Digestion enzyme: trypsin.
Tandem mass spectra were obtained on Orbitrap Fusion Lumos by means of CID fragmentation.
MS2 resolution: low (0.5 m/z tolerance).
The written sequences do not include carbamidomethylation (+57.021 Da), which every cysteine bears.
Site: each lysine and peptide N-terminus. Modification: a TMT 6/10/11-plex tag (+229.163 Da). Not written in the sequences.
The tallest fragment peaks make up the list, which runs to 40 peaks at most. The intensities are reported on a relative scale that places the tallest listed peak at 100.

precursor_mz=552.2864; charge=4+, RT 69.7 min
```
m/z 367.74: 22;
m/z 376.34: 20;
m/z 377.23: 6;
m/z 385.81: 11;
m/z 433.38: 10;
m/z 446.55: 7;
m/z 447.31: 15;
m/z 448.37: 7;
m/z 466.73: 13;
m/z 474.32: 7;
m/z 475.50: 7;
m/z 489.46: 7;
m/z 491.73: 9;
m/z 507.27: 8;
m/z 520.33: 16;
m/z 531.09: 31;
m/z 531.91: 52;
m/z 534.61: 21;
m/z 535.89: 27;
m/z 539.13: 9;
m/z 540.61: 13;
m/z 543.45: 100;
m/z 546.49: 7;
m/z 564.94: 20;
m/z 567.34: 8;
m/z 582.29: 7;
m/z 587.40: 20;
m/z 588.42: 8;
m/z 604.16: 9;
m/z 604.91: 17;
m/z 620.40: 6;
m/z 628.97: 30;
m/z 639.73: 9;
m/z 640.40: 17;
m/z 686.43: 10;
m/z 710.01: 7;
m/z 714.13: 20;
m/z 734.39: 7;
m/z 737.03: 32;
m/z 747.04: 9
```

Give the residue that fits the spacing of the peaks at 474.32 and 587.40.
The gap comes to 113.08. The residue that fits is leucine or isoleucine (L/I), residue mass 113.08.

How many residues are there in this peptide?
Residues: 15.

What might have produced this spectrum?
IMIM[+15.9949]TDQDQDGSHIK [fairly confident]

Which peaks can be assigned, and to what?
376.34: y1
377.23: y1 iso1
385.81: y5 2+
474.32: b2
489.46: y2
507.27: y7 2+
531.09: b7-H2O 2+
564.94: y8 2+
587.40: b3
588.42: b3 iso1
628.97: y9 2+
686.43: y10 2+
710.01: b10-H2O 2+
734.39: b4
737.03: y11 2+